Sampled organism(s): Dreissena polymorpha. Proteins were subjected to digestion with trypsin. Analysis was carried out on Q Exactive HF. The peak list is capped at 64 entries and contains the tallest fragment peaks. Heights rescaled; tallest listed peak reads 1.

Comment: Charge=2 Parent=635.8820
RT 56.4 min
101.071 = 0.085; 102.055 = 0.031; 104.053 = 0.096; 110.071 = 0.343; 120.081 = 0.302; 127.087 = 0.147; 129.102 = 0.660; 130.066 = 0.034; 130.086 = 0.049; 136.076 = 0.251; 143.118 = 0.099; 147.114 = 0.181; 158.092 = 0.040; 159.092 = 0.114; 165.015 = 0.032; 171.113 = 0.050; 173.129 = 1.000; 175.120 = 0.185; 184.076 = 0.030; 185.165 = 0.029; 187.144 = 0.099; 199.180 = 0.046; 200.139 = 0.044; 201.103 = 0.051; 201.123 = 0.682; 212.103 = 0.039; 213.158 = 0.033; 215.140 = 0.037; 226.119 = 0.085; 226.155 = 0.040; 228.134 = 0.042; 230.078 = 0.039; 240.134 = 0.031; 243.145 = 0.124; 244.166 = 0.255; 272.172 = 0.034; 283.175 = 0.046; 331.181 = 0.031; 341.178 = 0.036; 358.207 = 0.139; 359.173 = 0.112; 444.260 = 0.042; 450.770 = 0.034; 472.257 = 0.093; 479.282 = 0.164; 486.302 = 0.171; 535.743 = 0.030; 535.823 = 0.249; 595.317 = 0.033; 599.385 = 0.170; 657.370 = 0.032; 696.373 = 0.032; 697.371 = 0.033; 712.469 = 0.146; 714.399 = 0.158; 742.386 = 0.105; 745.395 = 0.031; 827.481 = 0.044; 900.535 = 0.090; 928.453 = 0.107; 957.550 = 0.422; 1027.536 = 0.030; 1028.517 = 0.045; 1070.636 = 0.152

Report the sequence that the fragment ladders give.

The uncharged mass of the precursor at m/z 635.8820 (2+) is 1269.749 Da.

y ladder, starting at 19.018 for water plus a proton, read from the C-terminus:
y1 147.114: +128.096 = K
y2 244.166: +97.052 = P
y3 358.207: +114.041 = N
y4 486.302: +128.095 = K
y5 599.385: +113.083 = L/I
y6 712.469: +113.084 = L/I
y8 900.535: +188.066 = tentatively G + M, or S + T, order unknown
y9 957.550: +57.015 = G
y10 1070.636: +113.086 = L/I
Final y -> MH+: 200.12 = tentatively L/I + S, or T + V, order unknown

Together the steps give (200.12 Da)LG(188.066 Da)LLKNPK, with each open stretch written as its mass. Each L may be isoleucine.

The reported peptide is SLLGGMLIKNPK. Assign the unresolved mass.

Gap 200.12 -> SL (200.116)
Gap 188.066 -> GM (188.062)
Its calculated mass is 1269.748 Da, and the precursor gives 1269.749.

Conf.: 99%
Matched peaks: 104.053 -> imm(M), 129.102 -> y1-H2O, 130.086 -> y1-NH3, 143.118 -> internal-LG-CO, 147.114 -> y1, 171.113 -> internal-LG, 173.129 -> a2, 201.123 -> b2, 212.103 -> internal-NP, 226.155 -> y2-H2O, 228.134 -> internal-LGG, 243.145 -> internal-KN, 244.166 -> y2, 341.178 -> y3-NH3, 358.207 -> y3, 359.173 -> internal-LGGM, 450.770 -> y8(2+), 479.282 -> y9(2+), 486.302 -> y4, 535.823 -> y10(2+), 599.385 -> y5, 712.469 -> y6, 900.535 -> y8, 957.550 -> y9, 1070.636 -> y10